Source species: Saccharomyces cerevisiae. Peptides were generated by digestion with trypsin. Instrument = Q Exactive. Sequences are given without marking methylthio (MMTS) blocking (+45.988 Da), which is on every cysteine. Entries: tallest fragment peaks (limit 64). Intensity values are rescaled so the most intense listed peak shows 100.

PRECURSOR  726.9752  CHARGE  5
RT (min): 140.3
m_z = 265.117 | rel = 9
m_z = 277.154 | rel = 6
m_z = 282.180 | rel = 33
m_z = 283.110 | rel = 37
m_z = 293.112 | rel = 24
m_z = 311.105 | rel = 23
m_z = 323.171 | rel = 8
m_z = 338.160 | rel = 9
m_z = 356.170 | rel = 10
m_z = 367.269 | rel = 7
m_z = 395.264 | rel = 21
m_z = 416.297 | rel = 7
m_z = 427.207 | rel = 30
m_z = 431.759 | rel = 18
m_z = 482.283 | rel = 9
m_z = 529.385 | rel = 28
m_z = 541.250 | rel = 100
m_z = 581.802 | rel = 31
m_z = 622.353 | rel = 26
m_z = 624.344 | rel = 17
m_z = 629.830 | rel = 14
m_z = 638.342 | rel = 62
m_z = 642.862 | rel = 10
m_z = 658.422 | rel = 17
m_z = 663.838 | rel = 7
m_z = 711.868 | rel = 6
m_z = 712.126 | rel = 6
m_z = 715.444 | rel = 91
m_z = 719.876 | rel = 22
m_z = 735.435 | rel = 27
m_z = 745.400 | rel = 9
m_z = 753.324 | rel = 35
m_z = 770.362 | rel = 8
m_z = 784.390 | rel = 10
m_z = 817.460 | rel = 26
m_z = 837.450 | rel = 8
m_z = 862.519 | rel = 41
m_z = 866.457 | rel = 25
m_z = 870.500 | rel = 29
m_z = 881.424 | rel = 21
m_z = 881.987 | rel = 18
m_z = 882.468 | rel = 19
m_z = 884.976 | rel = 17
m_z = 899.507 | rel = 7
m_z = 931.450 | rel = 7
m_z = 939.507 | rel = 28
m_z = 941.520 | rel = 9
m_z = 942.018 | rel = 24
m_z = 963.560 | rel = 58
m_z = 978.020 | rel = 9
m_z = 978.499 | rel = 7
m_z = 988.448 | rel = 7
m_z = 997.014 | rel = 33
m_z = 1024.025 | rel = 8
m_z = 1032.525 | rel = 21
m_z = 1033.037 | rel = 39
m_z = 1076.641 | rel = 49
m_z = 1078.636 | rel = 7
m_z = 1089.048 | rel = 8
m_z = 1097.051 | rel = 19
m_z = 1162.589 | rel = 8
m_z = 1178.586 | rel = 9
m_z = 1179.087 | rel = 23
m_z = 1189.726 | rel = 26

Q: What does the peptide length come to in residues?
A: It has 32 residues.

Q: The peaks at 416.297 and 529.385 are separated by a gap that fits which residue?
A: They sit 113.088 apart, and that matches leucine or isoleucine (L/I) (residue mass 113.084).

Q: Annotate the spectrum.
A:
416.30	y(3) +LRK
529.39	y(4) +L
658.42	y(5) +E
715.44	y(6) +G
862.52	y(7) +F
431.76	y(7)++
963.56	y(8) +T
482.28	y(8)++
1076.64	y(9) +I
1189.73	y(10) +I
817.46	y(14)++
881.99	y(15)++ +E
939.51	y(16)++ +D
997.01	y(17)++ +D
1032.53	y(18)++ +A
1097.05	y(19)++ +E
1178.59	y(20)++ +Y
356.17	b(3) +HAF
427.21	b(4) +A
541.25	b(5) +N
753.32	b(7) +PD
881.42	b(8) +K
1162.59	b(11) +PAL
581.80	b(11)++
638.34	b(12)++ +I
719.88	b(13)++ +Y
784.39	b(14)++ +E
1024.03	y(18)-NH3++
338.16	b(3)-H2O
629.83	b(12)-NH3++
265.12	internal YE-CO
277.15	internal IY
282.18	internal PAL
293.11	internal YE
395.26	internal PALI
622.35	internal PDKPAL
1179.09	y(20)++ isotope

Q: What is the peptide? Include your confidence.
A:
* HAFANPDKPALIYEADDESDNKIITFGELLRK	almost certain, 99%

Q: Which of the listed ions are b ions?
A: b3, b4, b5, b7, b8, b11, b12, b13 and b14.

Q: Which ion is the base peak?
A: It is b(5) at m/z 541.250: the first 5 residues (HAFAN), charge 1+.

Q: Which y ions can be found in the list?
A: y3, y4, y5, y6, y7, y8, y9, y10, y14, y15, y16, y17, y18, y19 and y20.

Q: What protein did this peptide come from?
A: Acetyl-coenzyme A synthetase 2 (ACS2, P52910), residues 100 to 131.